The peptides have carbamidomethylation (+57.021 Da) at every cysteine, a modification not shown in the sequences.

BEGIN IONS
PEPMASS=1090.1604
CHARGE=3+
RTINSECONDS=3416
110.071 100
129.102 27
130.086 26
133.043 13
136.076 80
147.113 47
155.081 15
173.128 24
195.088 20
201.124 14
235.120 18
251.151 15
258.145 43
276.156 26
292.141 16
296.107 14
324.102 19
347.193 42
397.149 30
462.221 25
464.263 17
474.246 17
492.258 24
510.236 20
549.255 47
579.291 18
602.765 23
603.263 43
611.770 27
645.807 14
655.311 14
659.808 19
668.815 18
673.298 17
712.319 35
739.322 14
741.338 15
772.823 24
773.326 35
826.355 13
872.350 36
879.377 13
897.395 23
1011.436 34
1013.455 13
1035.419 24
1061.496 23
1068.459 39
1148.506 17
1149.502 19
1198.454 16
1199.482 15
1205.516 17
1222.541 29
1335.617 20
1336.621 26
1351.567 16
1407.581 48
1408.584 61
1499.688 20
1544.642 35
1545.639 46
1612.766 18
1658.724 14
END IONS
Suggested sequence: SLGPHSCSANGPGLYLIHGSDLYCYSDAEK
Chance of being right: 0.99
Other candidates: n/a
PTMs: only the fixed ones | Formula: C141H210N38O48S2 | Monoisotopic mass: 3267.4601 Da | Precursor error: -0.2 ppm | Cleavages seen: 22 of 29 | Species: Zalophus californianus | Observed mass: 3267.459 Da | Residues the ladder does not order: S1-L2, P4-H5, P12-G13, Y15-I17, G19-D21
Matched peaks: 110.071 (imm. H), 129.102 (y_1-H2O+), 130.086 (y_1-NH3+), 133.043 (imm. C(cam)), 136.076 (imm. Y), 147.113 (y_1+), 155.081 (internal GP), 173.128 (a_2+), 195.088 (internal HG), 201.124 (b_2+), 235.120 (internal PH), 251.151 (internal IH), 258.145 (b_3+), 276.156 (y_2+), 292.141 (internal GPH), 296.107 (internal YC-CO), 324.102 (internal YC), 347.193 (y_3+), 397.149 (internal HGSD), 462.221 (y_4+), 464.263 (a_5+), 474.246 (b_5-H2O+), 492.258 (b_5+), 549.255 (y_5+), 579.291 (b_6+), 602.765 (b_13-H2O++), 603.263 (b_13-NH3++), 611.770 (b_13++), 712.319 (y_6+), 739.322 (b_7+), 741.338 (b_15-NH3++), 772.823 (y_13++), 773.326 (y_13++ M+1), 826.355 (b_8+), 872.350 (y_7+), 879.377 (b_9-H2O+), 897.395 (b_9+), 1011.436 (b_10+), 1035.419 (y_8+), 1068.459 (b_11+), 1148.506 (y_9+), 1149.502 (y_9+ M+1), 1205.516 (b_13-NH3+), 1222.541 (b_13+), 1335.617 (b_14+), 1336.621 (b_14+ M+1), 1407.581 (y_12+), 1408.584 (y_12+ M+1), 1544.642 (y_13+), 1545.639 (y_13+ M+1)

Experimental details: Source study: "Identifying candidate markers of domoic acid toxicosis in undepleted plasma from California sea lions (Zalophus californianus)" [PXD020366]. The sample under study is from Zalophus californianus. Experimental condition: material: plasma, undepleted. Protein digestion was performed with trypsin. Instrument of acquisition: Orbitrap Fusion Lumos.